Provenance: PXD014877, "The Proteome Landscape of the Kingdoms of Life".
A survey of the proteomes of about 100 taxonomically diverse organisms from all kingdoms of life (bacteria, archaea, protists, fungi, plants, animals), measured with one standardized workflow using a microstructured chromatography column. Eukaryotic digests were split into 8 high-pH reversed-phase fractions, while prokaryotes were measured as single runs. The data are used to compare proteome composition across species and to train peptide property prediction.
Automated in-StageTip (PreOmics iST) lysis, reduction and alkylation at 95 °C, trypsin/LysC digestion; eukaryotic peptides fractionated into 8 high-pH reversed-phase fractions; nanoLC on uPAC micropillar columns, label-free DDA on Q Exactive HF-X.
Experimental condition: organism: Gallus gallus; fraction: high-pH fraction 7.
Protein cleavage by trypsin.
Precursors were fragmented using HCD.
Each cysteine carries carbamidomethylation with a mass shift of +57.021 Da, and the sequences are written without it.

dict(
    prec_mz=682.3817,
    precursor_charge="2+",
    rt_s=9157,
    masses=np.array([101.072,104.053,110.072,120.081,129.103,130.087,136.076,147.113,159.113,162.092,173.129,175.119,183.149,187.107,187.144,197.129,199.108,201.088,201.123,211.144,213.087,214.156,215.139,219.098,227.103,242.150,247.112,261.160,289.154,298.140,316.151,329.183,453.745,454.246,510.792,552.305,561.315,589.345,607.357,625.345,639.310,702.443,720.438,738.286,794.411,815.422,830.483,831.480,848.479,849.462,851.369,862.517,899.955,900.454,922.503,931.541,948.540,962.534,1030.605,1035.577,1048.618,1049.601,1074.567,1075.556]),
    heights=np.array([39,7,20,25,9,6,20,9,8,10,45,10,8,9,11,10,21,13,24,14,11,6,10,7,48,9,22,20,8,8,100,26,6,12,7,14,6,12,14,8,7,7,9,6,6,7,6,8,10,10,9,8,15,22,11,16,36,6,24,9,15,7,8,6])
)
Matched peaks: y2 at 219.098, y3 at 316.151, y6 at 639.310, y9 at 922.503, y10 at 1035.577, b2 at 201.123, b3 at 329.183, b8 at 862.517, b10 at 1048.618, y2-H2O at 201.088, y3-H2O at 298.140, b9-H2O at 931.541, b10-H2O at 1030.605, a2 at 173.129, immonium Q at 101.072, immonium H at 110.072
Match: SLQLGLLHSVPEA - very high, 99%
Modifications: none; Molecular formula: C61H102N16O19; Calculated mass: 1362.7507 Da; Precursor error: -1.4 ppm; Share of listed intensity explained: 40%; Protein match: Enoyl-CoA delta isomerase 1, mitochondrial (ECI1, A0A8V0YYX3); Protein positions: 241-253; Species: Gallus gallus; Measured neutral mass: 1362.749 Da; Order not fixed by the main ion series: S1-L2, G5-L7, S9-V10, E12-A13